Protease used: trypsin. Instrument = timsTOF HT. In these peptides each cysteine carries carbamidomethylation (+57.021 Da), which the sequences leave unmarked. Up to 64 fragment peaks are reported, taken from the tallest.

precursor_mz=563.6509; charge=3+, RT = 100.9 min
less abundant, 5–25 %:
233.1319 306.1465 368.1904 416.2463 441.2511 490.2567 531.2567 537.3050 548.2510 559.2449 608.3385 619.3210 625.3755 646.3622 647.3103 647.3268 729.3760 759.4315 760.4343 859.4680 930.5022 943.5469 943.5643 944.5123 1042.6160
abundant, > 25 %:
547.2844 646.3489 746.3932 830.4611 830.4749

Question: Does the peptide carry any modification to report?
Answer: No, there is none to report.

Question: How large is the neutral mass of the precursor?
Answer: 1687.931 Da [(m/z − 1.00728) × 3].

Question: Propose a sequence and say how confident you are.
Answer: AYAAGNVVIALVGDLSR (confident)

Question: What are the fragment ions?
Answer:
- 547.28: y5
- 646.35: y6
- 830.47: y8
- 746.39: b8
- 647.31: b7
- 1042.62: y10
- 943.56: y9
- 759.43: y7
- 306.15: b3
- 930.50: b10
- 619.32: a7
- 490.26: y4
- 859.47: b9
- 548.25: b6

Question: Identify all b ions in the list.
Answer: b3, b6, b7, b8, b9 and b10.

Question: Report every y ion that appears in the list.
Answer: y4, y5, y6, y7, y8, y9 and y10.

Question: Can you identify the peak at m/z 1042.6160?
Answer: Assignment for m/z 1042.6160: y10, i.e. the last 10 residues (VIALVGDLSR), charge 1+.